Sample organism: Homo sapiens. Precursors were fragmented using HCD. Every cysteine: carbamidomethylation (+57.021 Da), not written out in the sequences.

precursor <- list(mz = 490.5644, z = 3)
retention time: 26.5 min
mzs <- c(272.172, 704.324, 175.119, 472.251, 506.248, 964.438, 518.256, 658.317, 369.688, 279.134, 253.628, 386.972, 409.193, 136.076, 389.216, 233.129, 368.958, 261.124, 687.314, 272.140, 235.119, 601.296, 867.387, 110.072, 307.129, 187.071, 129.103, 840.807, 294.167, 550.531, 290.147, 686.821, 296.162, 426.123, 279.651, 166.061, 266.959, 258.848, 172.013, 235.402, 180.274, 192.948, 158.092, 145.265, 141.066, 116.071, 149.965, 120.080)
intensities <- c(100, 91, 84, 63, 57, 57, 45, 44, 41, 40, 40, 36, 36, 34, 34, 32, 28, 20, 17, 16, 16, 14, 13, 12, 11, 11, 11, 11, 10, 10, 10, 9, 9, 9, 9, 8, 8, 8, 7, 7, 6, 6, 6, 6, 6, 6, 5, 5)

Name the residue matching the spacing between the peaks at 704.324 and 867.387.
Observed difference: 163.063. Matching residue: tyrosine (Y). Residue mass: 163.063.

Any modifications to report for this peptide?
Nope.

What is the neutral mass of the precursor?
1468.671 Da, obtained as 3 × (m/z − 1.00728).

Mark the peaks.
y1+ (175.12), y2+ (290.15), y3+ (389.22), y4+ (518.26), y6+ (704.32), y7+ (867.39), y8+ (964.44), y11++ (686.82), b2+ (235.12), b4+ (506.25), b4++ (253.63), y1-NH3+ (158.09), y2-H2O+ (272.14), internal GE (187.07), internal PY-CO (233.13), internal PY (261.12), internal HR (294.17), internal HRD (409.19), imm(H) (110.07), imm(Y) (136.08)

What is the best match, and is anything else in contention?
PHRDPYGEEVDR [confident]

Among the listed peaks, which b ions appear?
b2 and b4.

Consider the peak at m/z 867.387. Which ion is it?
What appears at m/z 867.387 is y7+, namely the last 7 residues (YGEEVDR), charge 1+.

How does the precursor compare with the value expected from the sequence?
Theoretical m/z 490.5638; mass error +1.3 ppm.